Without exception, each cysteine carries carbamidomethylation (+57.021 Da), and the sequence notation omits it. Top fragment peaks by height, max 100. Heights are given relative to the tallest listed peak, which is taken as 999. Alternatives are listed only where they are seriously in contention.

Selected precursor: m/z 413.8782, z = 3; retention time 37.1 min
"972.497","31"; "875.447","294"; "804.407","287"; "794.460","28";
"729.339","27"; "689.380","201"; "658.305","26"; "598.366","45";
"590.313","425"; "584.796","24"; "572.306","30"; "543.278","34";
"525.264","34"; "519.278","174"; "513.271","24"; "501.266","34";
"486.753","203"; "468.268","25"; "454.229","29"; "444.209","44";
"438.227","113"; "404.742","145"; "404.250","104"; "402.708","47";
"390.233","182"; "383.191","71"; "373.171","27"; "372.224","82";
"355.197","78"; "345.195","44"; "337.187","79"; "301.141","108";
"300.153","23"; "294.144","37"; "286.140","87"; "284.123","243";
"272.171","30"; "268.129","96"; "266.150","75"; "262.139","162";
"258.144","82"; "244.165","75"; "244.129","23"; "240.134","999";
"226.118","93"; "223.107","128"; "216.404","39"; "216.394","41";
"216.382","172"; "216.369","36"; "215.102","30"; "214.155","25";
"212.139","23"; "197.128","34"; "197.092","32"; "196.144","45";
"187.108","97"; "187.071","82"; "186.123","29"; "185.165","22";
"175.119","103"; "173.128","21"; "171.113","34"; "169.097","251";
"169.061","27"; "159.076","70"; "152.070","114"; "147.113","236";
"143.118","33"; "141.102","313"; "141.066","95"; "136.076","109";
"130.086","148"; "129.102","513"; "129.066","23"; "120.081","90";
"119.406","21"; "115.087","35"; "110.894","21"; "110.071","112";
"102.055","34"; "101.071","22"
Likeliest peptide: AN[Ammonia-loss]VPADVAEKDK
Assignment confidence: medium, 75%
Other candidates: nothing close
Observed mass: 1238.613 Da
Fragment assignments:
147.113  y1
262.139  y2
390.233  y3
519.278  y4
590.313  y5
689.380  y6
345.195  y6(2+)
804.407  y7
402.708  y7(2+)
875.447  y8
438.227  y8(2+)
972.497  y9
486.753  y9(2+)
584.796  y11(2+)
169.061  b2
268.129  b3
129.102  y1-18
130.086  y1-17
244.129  y2-18
372.224  y3-18
187.108  y3-17(2+)
501.266  y4-18
572.306  y5-18
141.066  a2
240.134  a3
141.102  int. PA-28
143.118  int. VA-28
159.076  int. AD-28
169.097  int. PA
171.113  int. VA
187.071  int. AD
197.092  int. N[Ammonia-loss]V
197.128  int. VP
215.102  int. DV
258.144  int. EK
284.123  int. PAD
286.140  int. ADV
294.144  int. N[Ammonia-loss]VP
300.153  int. VAE
373.171  int. EKD
383.191  int. VPAD
444.209  int. AEKD
454.229  int. PADVA
102.055  E immonium

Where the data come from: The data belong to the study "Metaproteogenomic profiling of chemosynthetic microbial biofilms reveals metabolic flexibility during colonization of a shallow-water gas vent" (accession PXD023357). Sample details: organism: microbial mat metagenome (Epsilon- and Gammaproteobacteria); material: filamentous microbial biofilm; setting: shallow-water marine gas vent, about 3 m depth; extract: total protein, Laemmli buffer and urea, in-gel trypsin digest; method: label-free nanoLC-MS/MS, C18, Q Exactive HF, data-dependent acquisition. The peptides result from digestion with trypsin.